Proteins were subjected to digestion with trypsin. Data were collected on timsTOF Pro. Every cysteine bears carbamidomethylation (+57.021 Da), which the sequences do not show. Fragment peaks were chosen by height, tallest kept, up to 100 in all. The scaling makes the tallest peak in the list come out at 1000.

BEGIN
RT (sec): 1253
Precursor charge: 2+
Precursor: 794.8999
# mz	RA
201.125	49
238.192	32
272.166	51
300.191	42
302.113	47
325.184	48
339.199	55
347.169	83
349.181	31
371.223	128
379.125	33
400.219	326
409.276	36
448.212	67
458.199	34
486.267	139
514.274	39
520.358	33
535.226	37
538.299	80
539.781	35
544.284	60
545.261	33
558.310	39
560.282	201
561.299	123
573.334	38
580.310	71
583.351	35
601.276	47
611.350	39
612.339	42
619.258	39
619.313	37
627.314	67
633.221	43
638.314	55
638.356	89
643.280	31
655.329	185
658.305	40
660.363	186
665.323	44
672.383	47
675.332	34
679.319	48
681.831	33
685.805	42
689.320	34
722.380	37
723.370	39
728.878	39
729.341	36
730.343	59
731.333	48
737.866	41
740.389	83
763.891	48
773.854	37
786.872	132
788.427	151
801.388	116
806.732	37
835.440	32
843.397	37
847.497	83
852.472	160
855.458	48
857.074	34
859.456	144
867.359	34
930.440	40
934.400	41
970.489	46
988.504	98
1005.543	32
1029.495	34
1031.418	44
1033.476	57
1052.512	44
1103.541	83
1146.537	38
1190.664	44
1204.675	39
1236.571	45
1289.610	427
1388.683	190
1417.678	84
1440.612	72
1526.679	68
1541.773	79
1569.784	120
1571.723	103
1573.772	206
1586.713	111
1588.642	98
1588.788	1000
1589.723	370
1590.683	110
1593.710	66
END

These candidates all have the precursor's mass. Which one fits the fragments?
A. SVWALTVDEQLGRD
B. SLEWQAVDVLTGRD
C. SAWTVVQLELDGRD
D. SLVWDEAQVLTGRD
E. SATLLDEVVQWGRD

D; SLVWDEAQVLTGRD. Matches (b and y ions) = 1 for A, 6 for B, 2 for C, 15 for D and 3 for E.

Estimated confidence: 0.99
Identified fragments: y3 = 347.169, y4 = 448.212, y5 = 561.299, y6 = 660.363, y7 = 788.427, y8 = 859.456, y9 = 988.504, y10 = 1103.541, y11 = 1289.610, y12 = 1388.683, b2 = 201.125, b3 = 300.191, b4 = 486.267, b6 = 730.343, b7 = 801.388, y9-H2O = 970.489, p = 1588.788